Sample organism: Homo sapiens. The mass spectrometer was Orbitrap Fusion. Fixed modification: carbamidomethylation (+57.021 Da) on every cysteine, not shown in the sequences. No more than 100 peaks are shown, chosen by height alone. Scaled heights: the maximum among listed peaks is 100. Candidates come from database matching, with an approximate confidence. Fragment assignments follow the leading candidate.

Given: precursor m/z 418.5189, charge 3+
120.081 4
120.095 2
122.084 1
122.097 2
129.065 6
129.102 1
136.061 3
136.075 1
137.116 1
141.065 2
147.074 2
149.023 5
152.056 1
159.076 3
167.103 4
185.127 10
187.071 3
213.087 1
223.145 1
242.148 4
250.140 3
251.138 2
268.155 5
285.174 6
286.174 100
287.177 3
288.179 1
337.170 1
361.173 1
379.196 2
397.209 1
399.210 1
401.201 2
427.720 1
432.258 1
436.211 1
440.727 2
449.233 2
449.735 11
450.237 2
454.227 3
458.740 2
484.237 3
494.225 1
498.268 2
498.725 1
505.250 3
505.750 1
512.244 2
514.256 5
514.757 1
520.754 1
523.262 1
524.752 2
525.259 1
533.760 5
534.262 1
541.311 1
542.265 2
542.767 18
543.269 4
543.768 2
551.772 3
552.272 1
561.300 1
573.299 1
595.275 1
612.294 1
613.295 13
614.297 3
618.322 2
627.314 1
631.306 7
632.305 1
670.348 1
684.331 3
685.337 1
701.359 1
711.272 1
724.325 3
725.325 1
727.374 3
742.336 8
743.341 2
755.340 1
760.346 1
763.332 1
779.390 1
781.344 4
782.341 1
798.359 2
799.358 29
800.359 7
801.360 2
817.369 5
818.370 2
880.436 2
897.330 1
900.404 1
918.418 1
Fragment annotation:
| m/z | ion |
|---|---|
| 185.127 | y1 |
| 286.174 | y2 |
| 401.201 | y3 |
| 498.725 | y7(2+) |
| 129.065 | b2 |
| 484.237 | y4-H3PO4 |
| 631.306 | y5-H3PO4 |
| 711.272 | y5-H2O |
| 399.210 | y6-H3PO4(2+) |
| 449.735 | y7-H3PO4(2+) |
| 514.256 | y8-H3PO4(2+) |
| 542.767 | y9-H3PO4(2+) |
| 159.076 | internal GE-CO |
| 187.071 | internal GE |
| 379.196 | internal ETR(+10.01)-H2O |
| 397.209 | internal ETR(+10.01) |
| 454.227 | internal GETR(+10.01) |
| 120.081 | imm(F) |
| 287.177 | y2 M+1 |
| 288.179 | y2 M+2 |
| 450.237 | y7-H3PO4(2+) M+1 |
| 514.757 | y8-H3PO4(2+) M+1 |
| 543.269 | y9-H3PO4(2+) M+1 |
| 543.768 | y9-H3PO4(2+) M+2 |
| 632.305 | y5-H3PO4 M+1 |
Possible identities:
  AGETR(+10.01)FT(+79.97)DTR(+10.01): 0.95
PTMs: a heavy SILAC label on R5, phosphorylation on T7 and a heavy SILAC label on R10
Elemental formula: C35[13C]12H77N8[15N]8O21P
Calculated monoisotopic mass: 1252.5352 Da
Species: Homo sapiens